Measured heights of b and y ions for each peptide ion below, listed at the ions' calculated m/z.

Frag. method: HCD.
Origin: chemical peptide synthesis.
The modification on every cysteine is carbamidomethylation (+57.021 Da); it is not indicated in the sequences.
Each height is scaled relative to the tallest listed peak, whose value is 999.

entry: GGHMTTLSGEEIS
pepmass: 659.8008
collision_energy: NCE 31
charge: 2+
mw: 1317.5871
mz: [106.050, 110.071, 219.134, 252.109, 348.177, 383.150, 421.695, 477.219, 484.197, 486.216, 534.241, 550.737, 585.245, 698.329, 785.361, 842.383, 971.425, 1067.493, 1100.468]
i: [79, 23, 304, 103, 17, 103, 39, 123, 142, 209, 20, 127, 136, 368, 288, 175, 440, 23, 999]
ann: ["y1", "imm(H)", "y2", "b3", "y3", "b4", "b9(2+)", "y4", "b5", "b10(2+)", "y5", "b11(2+)", "b6", "b7", "b8", "b9", "b10", "y10", "b11"]

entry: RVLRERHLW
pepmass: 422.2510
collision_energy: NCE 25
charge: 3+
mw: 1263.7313
mz: [205.097, 263.185, 318.181, 327.706, 405.756, 455.240, 530.828, 554.822, 611.341, 740.384]
i: [999, 184, 307, 373, 548, 211, 255, 309, 304, 236]
ann: ["y1", "b4(2+)", "y2", "b5(2+)", "b6(2+)", "y3", "b8(2+)", "y8(2+)", "y4", "y5"]

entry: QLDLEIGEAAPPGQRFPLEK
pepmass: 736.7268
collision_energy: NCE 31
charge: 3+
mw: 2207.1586
mz: [147.113, 242.150, 276.155, 357.177, 470.261, 486.292, 536.301, 584.827, 599.304, 620.346, 655.864, 712.388, 720.386, 748.896, 805.438, 861.944, 869.960, 898.452, 926.502, 969.489, 974.542, 984.015, 1040.526, 1040.557, 1071.595, 1168.647, 1239.684, 1310.722]
i: [130, 115, 52, 94, 32, 51, 99, 999, 57, 117, 84, 40, 58, 338, 199, 30, 94, 59, 55, 32, 40, 115, 39, 39, 168, 453, 32, 31]
ann: ["y1", "b2", "y2", "b3", "b4", "y4", "y9(2+)", "y10(2+)", "b5", "y11(2+)", "y12(2+)", "b6", "y13(2+)", "y14(2+)", "y15(2+)", "b16(2+)", "y16(2+)", "b8", "y17(2+)", "b9", "y8", "y18(2+)", "b10", "y19(2+)", "y9", "y10", "y11", "y12"]

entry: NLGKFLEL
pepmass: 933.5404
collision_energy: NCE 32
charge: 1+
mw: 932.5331
mz: [228.134, 285.156, 413.251, 521.297, 560.319, 649.392, 673.403, 706.413, 802.446, 819.497]
i: [699, 271, 247, 50, 999, 197, 548, 221, 350, 46]
ann: ["b2", "b3", "b4", "y4", "b5", "y5", "b6", "y6", "b7", "y7"]

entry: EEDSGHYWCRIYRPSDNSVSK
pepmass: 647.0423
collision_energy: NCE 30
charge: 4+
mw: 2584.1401
mz: [147.113, 234.145, 259.092, 527.932, 534.288, 576.786, 589.958, 644.312, 689.999, 709.006, 738.017, 751.652, 776.359, 813.685, 819.373]
i: [345, 326, 115, 77, 76, 34, 160, 361, 265, 402, 513, 84, 999, 185, 195]
ann: ["y1", "y2", "b2", "y13(3+)", "y5", "y10(2+)", "y14(3+)", "y15(3+)", "y16(3+)", "y17(3+)", "y18(3+)", "b18(3+)", "y19(3+)", "b20(3+)", "y20(3+)"]

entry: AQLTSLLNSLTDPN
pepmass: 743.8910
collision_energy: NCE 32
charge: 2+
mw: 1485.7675
mz: [133.061, 200.103, 230.114, 313.187, 345.140, 414.235, 446.188, 501.267, 559.272, 614.351, 646.304, 727.435, 760.347, 841.478, 873.431, 928.510, 1041.594]
i: [45, 157, 999, 63, 156, 32, 24, 19, 17, 57, 15, 37, 12, 11, 5, 24, 8]
ann: ["y1", "b2", "y2", "b3", "y3", "b4", "y4", "b5", "y5", "b6", "y6", "b7", "y7", "b8", "y8", "b9", "b10"]

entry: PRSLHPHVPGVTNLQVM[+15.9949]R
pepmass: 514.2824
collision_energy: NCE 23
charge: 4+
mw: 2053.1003
mz: [175.119, 211.115, 275.144, 322.154, 331.686, 360.202, 388.708, 393.224, 413.228, 421.223, 426.907, 439.232, 462.762, 464.921, 502.616, 539.799, 545.302, 549.281, 589.333, 591.336, 627.337, 639.857, 662.365, 696.878, 753.420, 776.408, 817.450, 924.516]
i: [68, 20, 40, 133, 111, 16, 24, 18, 17, 620, 103, 76, 163, 131, 232, 237, 22, 663, 756, 80, 18, 205, 161, 999, 161, 110, 55, 75]
ann: ["y1", "y3(2+)", "y4(2+)", "y2", "y5(2+)", "b10(3+)", "y6(2+)", "b11(3+)", "b7(2+)", "y3", "b12(3+)", "y7(2+)", "b8(2+)", "b13(3+)", "b14(3+)", "b10(2+)", "b15(3+)", "y4", "b11(2+)", "b5", "b17(3+)", "b12(2+)", "y5", "b13(2+)", "b14(2+)", "y6", "b15(2+)", "b8"]

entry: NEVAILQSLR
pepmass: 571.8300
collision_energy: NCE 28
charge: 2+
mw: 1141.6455
mz: [175.119, 244.093, 288.203, 308.692, 343.161, 365.235, 375.235, 400.753, 414.198, 450.287, 503.294, 514.809, 527.282, 616.378, 640.366, 729.462, 800.499, 855.457, 899.567, 1028.610]
i: [31, 599, 23, 3, 440, 16, 96, 4, 201, 27, 198, 3, 66, 450, 18, 387, 999, 4, 554, 3]
ann: ["y1", "b2", "y2", "y5(2+)", "b3", "y6(2+)", "y3", "y7(2+)", "b4", "y8(2+)", "y4", "y9(2+)", "b5", "y5", "b6", "y6", "y7", "b8", "y8", "y9"]